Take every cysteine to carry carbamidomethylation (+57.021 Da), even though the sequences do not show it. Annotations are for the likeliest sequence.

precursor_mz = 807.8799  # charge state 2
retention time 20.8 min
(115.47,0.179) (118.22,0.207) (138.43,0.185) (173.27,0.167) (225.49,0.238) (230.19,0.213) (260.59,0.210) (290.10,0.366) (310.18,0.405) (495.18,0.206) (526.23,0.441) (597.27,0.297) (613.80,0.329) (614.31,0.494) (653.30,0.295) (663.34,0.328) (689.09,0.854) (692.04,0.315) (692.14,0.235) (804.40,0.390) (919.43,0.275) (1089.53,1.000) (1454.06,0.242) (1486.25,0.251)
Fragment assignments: 290.10 (b3), 310.18 (y2), 526.23 (b5), 597.27 (b6), 613.80 (y11++), 614.31 (y11++ 13C), 653.30 (b13++), 663.34 (y12++), 804.40 (y7), 919.43 (y8), 1089.53 (y10)
Interpretation: SSDVHAVDHSGNVYK
Conf.: almost certain
Calculated mass: 1613.7434 Da; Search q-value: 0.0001; Residues the ladder does not order: S1-D3, H9-V13, Y14-K15

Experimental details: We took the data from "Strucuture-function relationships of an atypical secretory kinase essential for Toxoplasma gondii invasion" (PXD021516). This sample is of Toxoplasma gondii GT1 origin. Protease: trypsin. Analysis was carried out on Q Exactive Plus.